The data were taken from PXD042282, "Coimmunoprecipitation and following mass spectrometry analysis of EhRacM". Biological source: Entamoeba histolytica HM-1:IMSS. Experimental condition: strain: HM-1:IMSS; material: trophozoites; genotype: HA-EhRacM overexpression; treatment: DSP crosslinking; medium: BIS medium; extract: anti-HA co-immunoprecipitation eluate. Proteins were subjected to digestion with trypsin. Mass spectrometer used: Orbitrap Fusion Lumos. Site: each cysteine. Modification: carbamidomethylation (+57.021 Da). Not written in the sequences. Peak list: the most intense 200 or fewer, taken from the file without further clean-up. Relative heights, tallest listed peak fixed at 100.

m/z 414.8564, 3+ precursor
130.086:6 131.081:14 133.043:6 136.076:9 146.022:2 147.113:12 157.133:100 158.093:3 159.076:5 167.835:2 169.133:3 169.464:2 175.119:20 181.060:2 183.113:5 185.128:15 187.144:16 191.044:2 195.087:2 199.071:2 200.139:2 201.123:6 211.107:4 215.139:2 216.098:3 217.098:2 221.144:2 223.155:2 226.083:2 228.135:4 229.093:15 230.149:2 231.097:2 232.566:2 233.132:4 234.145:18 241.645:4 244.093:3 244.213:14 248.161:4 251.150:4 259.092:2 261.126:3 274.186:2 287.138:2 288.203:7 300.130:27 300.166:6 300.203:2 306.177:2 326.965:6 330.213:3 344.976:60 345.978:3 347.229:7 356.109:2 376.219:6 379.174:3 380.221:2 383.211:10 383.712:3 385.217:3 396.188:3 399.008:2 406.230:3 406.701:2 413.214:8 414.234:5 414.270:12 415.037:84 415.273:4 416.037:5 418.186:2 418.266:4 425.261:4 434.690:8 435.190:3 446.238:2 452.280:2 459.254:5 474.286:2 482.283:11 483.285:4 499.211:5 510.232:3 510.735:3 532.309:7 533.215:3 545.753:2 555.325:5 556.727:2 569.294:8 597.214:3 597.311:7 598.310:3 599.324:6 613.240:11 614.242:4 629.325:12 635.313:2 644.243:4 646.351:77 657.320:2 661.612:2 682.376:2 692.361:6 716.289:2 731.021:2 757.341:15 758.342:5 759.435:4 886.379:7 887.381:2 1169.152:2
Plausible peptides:
1. LNEECDGHIR: good, 90%
Modifications: only the fixed ones | Monoisotopic mass: 1241.5459 Da | Error: +1.2 ppm | Share of listed intensity explained: 15% | Cleavages seen: 8 of 9 | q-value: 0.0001 | Protein: RNA recognition motif domain containing protein (EHI_105200, C4M125) | Position in protein: 231-240 | Organism: Entamoeba histolytica | Precursor neutral mass: 1241.547 Da | Stretches of unproven order: L1-N2
Peak identities: 175.119 [y(1)], 288.203 [y(2)], 425.261 [y(3)], 482.283 [y(4)], 241.645 [y(4) 2+], 597.311 [y(5)], 757.341 [y(6)], 379.174 [y(6) 2+], 886.379 [y(7)], 228.135 [b(2)], 158.093 [y(1)-NH3], 233.132 [y(4)-NH3 2+], 434.690 [y(7)-H2O 2+], 499.211 [y(8)-H2O 2+], 556.727 [y(9)-NH3 2+], 211.107 [b(2)-NH3], 200.139 [a(2)], 133.043 [C(cam) immonium], 435.190 [y(7)-H2O 2+ iso1], 483.285 [y(4) iso1], 598.310 [y(5) iso1], 758.342 [y(6) iso1], 887.381 [y(7) iso1]